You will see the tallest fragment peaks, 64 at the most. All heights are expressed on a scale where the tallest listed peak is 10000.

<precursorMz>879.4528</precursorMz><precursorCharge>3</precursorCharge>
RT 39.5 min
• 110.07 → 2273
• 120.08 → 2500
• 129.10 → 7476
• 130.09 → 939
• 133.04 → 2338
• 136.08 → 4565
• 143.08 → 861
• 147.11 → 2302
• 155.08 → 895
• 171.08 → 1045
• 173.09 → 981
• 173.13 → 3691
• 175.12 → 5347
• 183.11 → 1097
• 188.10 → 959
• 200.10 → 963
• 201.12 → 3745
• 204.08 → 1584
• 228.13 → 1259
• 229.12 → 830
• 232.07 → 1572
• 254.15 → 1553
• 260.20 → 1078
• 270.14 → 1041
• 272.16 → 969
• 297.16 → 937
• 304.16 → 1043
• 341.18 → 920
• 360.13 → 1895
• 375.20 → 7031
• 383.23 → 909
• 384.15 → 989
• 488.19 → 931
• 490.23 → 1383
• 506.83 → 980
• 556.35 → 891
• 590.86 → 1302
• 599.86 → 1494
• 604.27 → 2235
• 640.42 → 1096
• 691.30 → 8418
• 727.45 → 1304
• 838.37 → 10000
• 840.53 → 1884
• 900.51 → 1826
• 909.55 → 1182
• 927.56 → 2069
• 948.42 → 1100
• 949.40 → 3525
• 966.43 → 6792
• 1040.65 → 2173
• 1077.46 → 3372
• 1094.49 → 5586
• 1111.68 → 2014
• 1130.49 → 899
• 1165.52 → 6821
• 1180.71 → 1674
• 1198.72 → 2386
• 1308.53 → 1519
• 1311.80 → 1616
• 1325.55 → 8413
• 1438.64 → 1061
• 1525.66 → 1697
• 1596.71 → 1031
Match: KKGVNLSLSIASIC(cam)AQQFSNDAER 99%
Elemental formula: C111H186N34O38S
Mass error: -0.8 ppm
Matched intensity: 84%
Bonds covered: 19 of 23
Source protein: Phosphoglycerate kinase (pgk, A0A2M8TUH1)
Position in protein: 275-298
Protein's organism: Prevotella intermedia
Measured neutral mass: 2635.337 Da
Order not shown by the fragments: G3-L6
Peak assignments: 838.37 -> y7, 691.30 -> y6, 1325.55 -> y11, 129.10 -> b2++, 375.20 -> y3, 1165.52 -> y10, 966.43 -> y8, 1094.49 -> y9, 175.12 -> y1, 201.12 -> LS internal, 173.13 -> LS-CO internal, 949.40 -> y8-NH3, 1077.46 -> y9-NH3, 120.08 -> imm(F), 1198.72 -> b12, 133.04 -> imm(C(cam)), 604.27 -> y5, 1040.65 -> b10, 927.56 -> b9, 1111.68 -> b11, 360.13 -> C(cam)AQ internal, 840.53 -> b8, 1525.66 -> y13, 1180.71 -> b12-H2O, 1311.80 -> b13, 204.08 -> C(cam)A-CO internal, 232.07 -> C(cam)A internal, 254.15 -> SIA-H2O internal, 1308.53 -> y11-NH3, 599.86 -> b12++, 490.23 -> y4, 727.45 -> b7, 590.86 -> b12-H2O++, 228.13 -> NL internal, 909.55 -> b9-H2O, 948.42 -> y8-H2O, 183.11 -> LS-H2O internal, 640.42 -> b6, 1438.64 -> y12, 304.16 -> y2, 1596.71 -> y14, 272.16 -> SIA internal, 200.10 -> AQ internal, 188.10 -> y3++, 488.19 -> C(cam)AQQ internal, 556.35 -> b11++

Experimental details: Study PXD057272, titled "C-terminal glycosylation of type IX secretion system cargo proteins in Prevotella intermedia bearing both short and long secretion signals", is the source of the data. The sample under study is from Prevotella intermedia ATCC 25611 = DSM 20706. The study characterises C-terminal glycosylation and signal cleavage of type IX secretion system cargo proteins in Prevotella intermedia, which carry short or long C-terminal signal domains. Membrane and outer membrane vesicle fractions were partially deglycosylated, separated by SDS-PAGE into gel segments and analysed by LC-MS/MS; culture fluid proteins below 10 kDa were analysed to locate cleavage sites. Recorded for this sample: strain: ATCC 25611; medium: brain-heart infusion and tryptic soy broth with hemin, vitamin K and cysteine; time: 24 h growth. Protease for the digest: trypsin. Acquired on Orbitrap Fusion Lumos.